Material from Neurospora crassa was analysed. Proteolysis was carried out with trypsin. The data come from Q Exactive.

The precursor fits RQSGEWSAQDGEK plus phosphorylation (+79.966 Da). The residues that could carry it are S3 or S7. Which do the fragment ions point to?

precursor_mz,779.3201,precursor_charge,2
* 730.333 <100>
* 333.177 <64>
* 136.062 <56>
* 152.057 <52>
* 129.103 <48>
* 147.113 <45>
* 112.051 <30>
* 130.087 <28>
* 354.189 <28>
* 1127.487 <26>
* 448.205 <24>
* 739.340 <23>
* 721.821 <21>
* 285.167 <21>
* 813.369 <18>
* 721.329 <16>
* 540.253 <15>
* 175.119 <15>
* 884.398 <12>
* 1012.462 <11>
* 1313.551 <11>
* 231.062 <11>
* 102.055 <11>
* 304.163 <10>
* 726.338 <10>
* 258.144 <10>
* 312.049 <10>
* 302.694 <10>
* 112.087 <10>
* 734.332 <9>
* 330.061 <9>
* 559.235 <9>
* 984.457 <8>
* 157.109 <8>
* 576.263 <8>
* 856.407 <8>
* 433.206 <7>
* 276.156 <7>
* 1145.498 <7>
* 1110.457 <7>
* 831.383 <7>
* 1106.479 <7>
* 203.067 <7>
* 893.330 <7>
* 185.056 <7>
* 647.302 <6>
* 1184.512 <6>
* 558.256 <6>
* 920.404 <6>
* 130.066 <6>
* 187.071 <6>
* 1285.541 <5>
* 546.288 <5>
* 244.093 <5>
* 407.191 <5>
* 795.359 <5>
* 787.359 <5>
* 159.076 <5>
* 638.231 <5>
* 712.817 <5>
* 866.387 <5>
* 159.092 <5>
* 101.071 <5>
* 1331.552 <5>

S3 carries the modification: RQS(ph)GEWSAQDGEK. There is a fit between y7 at 734.332, y8 at 920.404 and y10 at 1106.479 and S3, and none between y7 at 734.332, y8 at 920.404 and y10 at 1106.479 and S7.

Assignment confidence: near certain, 99%
Ion assignments:
mz,ion
101.071,imm. Q
102.055,imm. E
112.087,imm. R-17
129.103,y1-18
130.087,y1-17
147.113,y1
159.076,internal-SA
159.092,imm. W
187.071,internal-GE
244.093,internal-QD
258.144,y2-18
276.156,y2
285.167,b2
333.177,y3
354.189,b3-98
407.191,b7-98^2+
448.205,y4
540.253,b5-98
558.256,y5-18
559.235,y5-17
576.263,y5
638.231,b5
647.302,y6
726.338,b6-98
730.333,p-98^2+
734.332,y7
813.369,b7-98
884.398,b8-98
893.330,b7-18
920.404,y8
1012.462,b9-98
1106.479,y10
1127.487,b10-98
1184.512,b11-98
1313.551,b12-98